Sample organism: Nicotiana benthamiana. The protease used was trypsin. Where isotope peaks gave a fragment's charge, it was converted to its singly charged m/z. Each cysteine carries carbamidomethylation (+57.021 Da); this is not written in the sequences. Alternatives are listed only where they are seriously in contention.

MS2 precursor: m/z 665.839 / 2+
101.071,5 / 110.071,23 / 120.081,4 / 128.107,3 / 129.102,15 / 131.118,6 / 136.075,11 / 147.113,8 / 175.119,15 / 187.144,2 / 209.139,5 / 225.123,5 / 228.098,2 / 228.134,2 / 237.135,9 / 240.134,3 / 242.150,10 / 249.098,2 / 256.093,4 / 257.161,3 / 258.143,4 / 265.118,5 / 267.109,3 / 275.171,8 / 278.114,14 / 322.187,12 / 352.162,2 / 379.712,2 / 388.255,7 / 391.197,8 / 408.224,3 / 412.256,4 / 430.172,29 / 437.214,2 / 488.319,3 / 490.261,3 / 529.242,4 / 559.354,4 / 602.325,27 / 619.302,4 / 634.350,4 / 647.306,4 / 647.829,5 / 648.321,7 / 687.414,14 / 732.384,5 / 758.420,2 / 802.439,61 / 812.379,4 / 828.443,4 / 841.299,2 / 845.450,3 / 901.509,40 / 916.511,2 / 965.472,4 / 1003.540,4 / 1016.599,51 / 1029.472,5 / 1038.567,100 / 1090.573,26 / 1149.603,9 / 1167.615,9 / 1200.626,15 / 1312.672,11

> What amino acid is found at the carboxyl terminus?
Arginine, R.

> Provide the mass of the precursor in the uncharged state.
By the relation M = (m/z − 1.00728) × 2, M is 1329.663 Da.

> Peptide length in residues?
The peptide has 11 residues.

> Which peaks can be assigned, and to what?
101.07 → immonium Q
110.07 → immonium H
136.08 → immonium Y
175.12 → y1
209.14 → HV-CO internal
237.14 → HV internal
249.10 → EH-H2O internal
265.12 → a2
267.11 → EH internal
352.16 → HVD internal
430.17 → b3
488.32 → y4
529.24 → b4
559.35 → y5
687.41 → y6
802.44 → y7
901.51 → y8
1038.57 → y9
1149.60 → y10-H2O
1167.62 → y10

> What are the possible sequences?
YEHVDQASIIR, very high

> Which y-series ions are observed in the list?
y1, y4, y5, y6, y7, y8, y9 and y10.

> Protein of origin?
Cell division cycle and apoptosis regulator protein 1 (LOC104220793, A0A1U7VYJ3, Nicotiana sylvestris), residues 205 to 215 (not unique: other genes encoding it, 2).

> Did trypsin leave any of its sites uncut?
None.

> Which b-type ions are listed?
b3 and b4.